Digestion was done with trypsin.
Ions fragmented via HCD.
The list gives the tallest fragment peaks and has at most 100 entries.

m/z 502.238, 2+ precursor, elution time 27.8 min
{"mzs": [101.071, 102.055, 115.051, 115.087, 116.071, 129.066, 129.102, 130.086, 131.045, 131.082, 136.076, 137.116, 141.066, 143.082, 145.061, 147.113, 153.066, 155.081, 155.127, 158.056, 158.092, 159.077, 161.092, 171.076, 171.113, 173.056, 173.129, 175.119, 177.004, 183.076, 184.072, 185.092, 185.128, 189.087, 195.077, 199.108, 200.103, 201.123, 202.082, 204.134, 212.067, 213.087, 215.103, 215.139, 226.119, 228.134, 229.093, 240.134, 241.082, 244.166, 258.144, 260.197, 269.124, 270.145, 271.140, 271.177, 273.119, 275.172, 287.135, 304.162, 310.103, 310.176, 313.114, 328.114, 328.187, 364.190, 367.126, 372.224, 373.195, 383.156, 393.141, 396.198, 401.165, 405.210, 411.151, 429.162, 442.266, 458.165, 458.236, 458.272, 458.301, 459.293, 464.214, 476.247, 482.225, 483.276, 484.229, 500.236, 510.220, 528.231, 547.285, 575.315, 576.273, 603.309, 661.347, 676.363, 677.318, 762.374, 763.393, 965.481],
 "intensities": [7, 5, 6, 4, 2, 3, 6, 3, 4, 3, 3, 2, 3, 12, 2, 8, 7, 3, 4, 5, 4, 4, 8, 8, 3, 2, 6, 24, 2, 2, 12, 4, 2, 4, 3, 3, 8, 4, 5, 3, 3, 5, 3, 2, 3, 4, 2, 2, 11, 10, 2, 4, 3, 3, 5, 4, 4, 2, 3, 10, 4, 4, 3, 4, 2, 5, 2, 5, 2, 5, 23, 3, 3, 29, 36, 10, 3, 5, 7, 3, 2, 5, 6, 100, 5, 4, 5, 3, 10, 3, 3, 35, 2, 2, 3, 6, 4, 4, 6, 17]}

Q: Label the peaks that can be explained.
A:
175.119,y1
304.162,y2
405.210,y3
476.247,y4
575.315,y5
676.363,y6
763.393,y7
241.082,b2
328.114,b3
429.162,b4
528.231,b5
158.092,y1-NH3
287.135,y2-NH3
458.236,y4-H2O
373.195,y7-H2O^2
310.103,b3-H2O
411.151,b4-H2O
510.220,b5-H2O
213.087,a2
401.165,a4
500.236,a5
161.092,int ST-CO
171.076,int ST-H2O
171.113,int VA
173.129,int TV-CO
189.087,int ST
201.123,int TV
101.071,imm(Q)
102.055,imm(E)

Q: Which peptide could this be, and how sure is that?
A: [Gln->pyro-Glu]-QESTVATER
Probability correct: 99%